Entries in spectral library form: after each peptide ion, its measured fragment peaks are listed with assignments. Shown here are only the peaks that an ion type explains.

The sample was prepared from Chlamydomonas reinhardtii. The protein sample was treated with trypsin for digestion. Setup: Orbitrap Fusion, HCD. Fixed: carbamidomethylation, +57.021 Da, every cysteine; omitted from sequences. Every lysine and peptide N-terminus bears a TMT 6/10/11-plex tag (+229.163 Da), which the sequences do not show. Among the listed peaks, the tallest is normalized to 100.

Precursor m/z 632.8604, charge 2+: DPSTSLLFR
-----
120.080 <11> <Imm-F>
175.119 <26> <y1>
230.170 <28> <cleaved tag>
305.160 <10> <y2-NH3>
345.197 <42> <b1>
623.856 <7> <precursor-H2O(2+)>
624.358 <9> <precursor-H2O(2+) iso1>
699.356 <6> <b5-H2O>
717.361 <16> <b5>
830.448 <20> <b6>
902.509 <6> <y8-H2O>
920.523 <100> <y8>
943.535 <19> <b7>
1090.601 <9> <b8>
-----
Probability correct: 95%

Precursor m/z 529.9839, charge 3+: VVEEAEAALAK
-----
102.055 <12> <Imm-E>
143.082 <1> <int AA>
157.134 <5> <int AL-CO>
173.093 <1> <int EA-CO>
185.129 <4> <int AL>
201.088 <12> <int EA>
230.171 <5> <cleaved tag>
256.167 <1> <int AAL>
272.125 <2> <int AEA>
280.703 <3> <y3(2+)>
312.120 <1> <int EEA-H2O>
329.240 <3> <b1>
330.130 <1> <int EEA>
376.277 <43> <y1>
428.308 <6> <b2>
447.314 <100> <y2>
557.352 <11> <b3>
560.399 <41> <y3>
631.437 <18> <y4>
658.400 <2> <a4>
668.385 <2> <b4-H2O>
686.395 <33> <b4>
702.474 <6> <y5>
729.438 <1> <a5>
739.422 <3> <b5-H2O>
757.432 <31> <b5>
858.481 <2> <a6>
868.467 <2> <b6-H2O>
886.476 <25> <b6>
957.513 <11> <b7>
1028.551 <10> <b8>
-----
Probability correct: 99%

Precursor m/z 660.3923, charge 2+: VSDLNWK
-----
159.092 <3> <Imm-W>
230.171 <92> <cleaved tag>
301.244 <34> <a1>
329.239 <43> <b1>
376.276 <42> <y1>
416.271 <14> <b2>
513.288 <2> <b3-H2O>
531.299 <100> <b3>
562.356 <35> <y2>
616.385 <4> <a4>
644.384 <23> <b4>
651.387 <19> <precursor-H2O(2+)>
651.882 <38> <precursor-NH3(2+)>
676.400 <34> <y3>
730.434 <7> <a5>
758.428 <44> <b5>
789.485 <71> <y4>
887.489 <3> <y5-NH3>
904.513 <14> <y5>
916.513 <12> <a6>
944.506 <16> <b6>
973.530 <2> <y6-H2O>
974.530 <3> <y6-H2O iso1>
991.544 <66> <y6>
-----
Probability correct: 99%

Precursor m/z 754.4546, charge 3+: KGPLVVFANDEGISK
-----
120.081 <4> <Imm-F>
230.171 <15> <cleaved tag>
322.728 <3> <b2(2+)>
376.276 <15> <y1>
427.797 <32> <b4(2+)>
463.309 <59> <y2>
477.332 <83> <b5(2+)>
526.866 <100> <b6(2+)>
576.393 <12> <y3>
587.431 <7> <b1>
600.401 <70> <b7(2+)>
633.415 <52> <y4>
635.919 <46> <b8(2+)>
692.942 <20> <b9(2+)>
741.941 <4> <b10-NH3(2+)>
744.448 <9> <y5-H2O>
748.452 <17> <precursor-H2O(3+)>
748.783 <49> <precursor-NH3(3+)>
750.455 <47> <b10(2+)>
762.458 <35> <y5>
806.463 <5> <b11-NH3(2+)>
814.977 <25> <b11(2+)>
834.975 <4> <b12-NH3(2+)>
843.488 <21> <b12(2+)>
854.593 <7> <b4>
877.485 <25> <y6>
900.031 <8> <b13(2+)>
925.665 <5> <a5>
943.547 <3> <b14(2+)>
953.659 <20> <b5>
974.506 <6> <y7-NH3>
991.528 <37> <y7>
1062.566 <30> <y8>
1192.599 <3> <y9-NH3>
1199.789 <7> <b7>
1209.633 <25> <y9>
1270.835 <4> <b8>
1308.703 <9> <y10>
-----
Probability correct: 99%

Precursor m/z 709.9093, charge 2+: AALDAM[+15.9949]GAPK
-----
230.170 <7> <cleaved tag>
273.212 <2> <a1>
301.208 <4> <b1>
344.249 <1> <a2>
372.245 <6> <b2>
376.275 <2> <y1>
457.334 <1> <a3>
473.329 <18> <y2>
485.330 <4> <b3>
544.368 <2> <y3>
572.362 <3> <a4>
600.356 <15> <b4>
671.395 <4> <b5>
677.909 <100> <precursor-CH4SO(2+)>
684.426 <4> <y5-CH4SO>
700.904 <3> <precursor-H2O(2+)>
755.461 <8> <y6-CH4SO>
811.453 <3> <b7-CH4SO>
818.430 <1> <b6>
819.458 <4> <y6>
870.492 <4> <y7-CH4SO>
875.453 <1> <b7>
882.490 <7> <b8-CH4SO>
918.491 <1> <a8>
934.489 <2> <y7>
946.490 <4> <b8>
983.576 <2> <y8-CH4SO>
1054.616 <2> <y9-CH4SO>
1118.608 <1> <y9>
-----
Probability correct: 99%